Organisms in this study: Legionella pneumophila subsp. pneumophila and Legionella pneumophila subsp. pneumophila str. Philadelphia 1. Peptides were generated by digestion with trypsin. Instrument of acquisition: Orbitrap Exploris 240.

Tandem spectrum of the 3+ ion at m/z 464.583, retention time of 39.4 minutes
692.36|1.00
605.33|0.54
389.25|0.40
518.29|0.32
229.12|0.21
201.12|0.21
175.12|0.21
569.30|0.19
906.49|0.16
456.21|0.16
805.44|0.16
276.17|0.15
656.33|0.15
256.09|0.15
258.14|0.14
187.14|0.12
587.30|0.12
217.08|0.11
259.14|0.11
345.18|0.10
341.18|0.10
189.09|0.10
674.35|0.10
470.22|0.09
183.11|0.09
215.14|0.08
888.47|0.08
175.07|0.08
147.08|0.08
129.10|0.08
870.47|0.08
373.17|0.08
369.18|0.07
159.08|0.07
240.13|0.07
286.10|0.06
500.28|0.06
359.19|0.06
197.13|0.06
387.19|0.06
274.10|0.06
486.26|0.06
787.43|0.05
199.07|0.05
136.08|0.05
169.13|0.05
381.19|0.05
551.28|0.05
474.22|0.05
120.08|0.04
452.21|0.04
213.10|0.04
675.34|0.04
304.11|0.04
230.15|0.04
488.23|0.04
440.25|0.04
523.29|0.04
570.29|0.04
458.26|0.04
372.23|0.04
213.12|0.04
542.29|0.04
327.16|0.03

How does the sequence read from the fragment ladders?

For the precursor at m/z 464.583 in charge state 3+, the neutral mass is 1390.727 Da.

y-ion ladder, read starting at the C-terminus, from H2O plus a proton (19.018):
y1 175.12: +156.10 = R
y2 276.17: +101.05 = T
y3 389.25: +113.08 = L/I
y4 518.29: +129.04 = E
y5 605.33: +87.04 = S
y6 692.36: +87.03 = S
y7 805.44: +113.08 = L/I
y8 906.49: +101.05 = T
Difference between MH+ and the last y ion: 485.24 = residues not identified by this step

b series read N-terminus first; origin at a proton (1.007):
b2 229.12: +228.11 = a gap that fits D + L/I, or E + V, or M + P (order open)
b4 387.19: +158.07 = a gap that fits A + S, or G + T (order open)
b5 486.26: +99.07 = V
b6 587.30: +101.04 = T
b8 787.43: +200.13 = a gap that fits L/I + S, or T + V (order open)

What the steps support is [gap 228.11][gap 158.07]VTLSSELTR; they leave the rest open. Leu and Ile weigh the same, so both are written L.

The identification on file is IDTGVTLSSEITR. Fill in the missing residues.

ID weighs 228.111, for the gap of 228.11.
TG weighs 158.069, for the gap of 158.07.
Peptide mass: 1390.730 Da (calculated).

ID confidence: 99%
Matched peaks:
175.12: y1
276.17: y2
389.25: y3
518.29: y4
605.33: y5
692.36: y6
805.44: y7
906.49: y8
229.12: b2
387.19: b4
486.26: b5
587.30: b6
787.43: b8
259.14: y2-NH3
372.23: y3-NH3
500.28: y4-H2O
674.35: y6-H2O
888.47: y8-H2O
369.18: b4-H2O
569.30: b6-H2O
201.12: a2
359.19: a4
458.26: a5
147.08: internal SS-CO
159.08: internal TG
175.07: internal SS
187.14: internal TL-CO
189.09: internal DT-CO
197.13: internal TL-H2O
199.07: internal DT-H2O
215.14: internal TL
217.08: internal DT
240.13: internal TGV-H2O
256.09: internal DTG-H2O
258.14: internal TGV
274.10: internal DTG
286.10: internal SSE-H2O
304.11: internal SSE
373.17: internal DTGV